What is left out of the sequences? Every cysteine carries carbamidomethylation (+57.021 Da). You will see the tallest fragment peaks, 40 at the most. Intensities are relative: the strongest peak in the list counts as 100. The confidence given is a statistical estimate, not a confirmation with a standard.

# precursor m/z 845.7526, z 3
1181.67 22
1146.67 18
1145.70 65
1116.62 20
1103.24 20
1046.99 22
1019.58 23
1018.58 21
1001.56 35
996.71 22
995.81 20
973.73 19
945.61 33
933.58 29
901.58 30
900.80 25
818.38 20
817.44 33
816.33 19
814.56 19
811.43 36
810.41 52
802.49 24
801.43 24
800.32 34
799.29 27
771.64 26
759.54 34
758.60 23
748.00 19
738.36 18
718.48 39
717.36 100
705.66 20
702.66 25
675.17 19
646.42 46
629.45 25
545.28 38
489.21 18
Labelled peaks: y5 545.28 | y6 +T 646.42 | y7 +A 717.36 | y8 +V 816.33 | y10 +DS 1018.58 | b12 2+ 629.45 | b14 2+ +FI 759.54 | b18 2+ 945.61 | b19 2+ +T 995.81 | b22 2+ +DAI 1145.70 | b8-NH3 800.32 | y7 isotope 718.48
Putative peptide: DGGDETKNPMVIFIDSVATDAIAR
Assignment confidence: 0.90
Precursor mass error: +1.5 ppm | Share of listed intensity explained: 41% | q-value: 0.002 | From protein: Aminopeptidase (TCDM_05225, V5BNS5) | Residues: 163-186 | Protein's organism: Trypanosoma cruzi | Observed mass: 2534.236 Da

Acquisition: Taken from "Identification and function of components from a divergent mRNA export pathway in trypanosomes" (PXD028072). The sample material stems from Trypanosoma cruzi Dm28c. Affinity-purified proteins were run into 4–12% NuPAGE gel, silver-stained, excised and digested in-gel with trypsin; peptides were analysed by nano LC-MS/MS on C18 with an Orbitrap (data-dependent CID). Sample details: strain: Dm28c; genotype: wild type. Protein cleavage by trypsin. The measurements were made on LTQ Orbitrap XL ETD. MS2 resolution: low (0.5 m/z tolerance).